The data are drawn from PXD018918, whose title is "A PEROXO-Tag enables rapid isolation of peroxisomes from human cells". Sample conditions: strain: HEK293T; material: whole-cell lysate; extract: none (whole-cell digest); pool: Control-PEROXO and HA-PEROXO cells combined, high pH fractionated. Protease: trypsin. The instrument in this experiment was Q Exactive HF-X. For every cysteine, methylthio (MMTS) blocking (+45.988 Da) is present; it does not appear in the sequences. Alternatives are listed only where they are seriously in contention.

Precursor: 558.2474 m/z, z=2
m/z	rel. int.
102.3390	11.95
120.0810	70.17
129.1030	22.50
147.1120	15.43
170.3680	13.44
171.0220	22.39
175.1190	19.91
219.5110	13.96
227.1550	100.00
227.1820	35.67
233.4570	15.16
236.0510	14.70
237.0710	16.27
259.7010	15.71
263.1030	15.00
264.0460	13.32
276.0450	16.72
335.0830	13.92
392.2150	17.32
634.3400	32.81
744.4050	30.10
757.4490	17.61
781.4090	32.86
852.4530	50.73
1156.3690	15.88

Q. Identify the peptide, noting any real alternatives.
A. NCAFLESSAK (99%)

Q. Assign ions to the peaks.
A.
120.0810 → immonium F
129.1030 → y1-H2O
147.1120 → y1
236.0510 → a2
264.0460 → b2
335.0830 → b3
392.2150 → y4
634.3400 → y6
781.4090 → y7
852.4530 → y8

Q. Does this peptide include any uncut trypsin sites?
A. No site was missed.

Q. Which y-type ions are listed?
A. y1, y4, y6, y7 and y8.

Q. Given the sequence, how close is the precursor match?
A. The calculated m/z comes out at 558.2466, for an error of +1.4 ppm.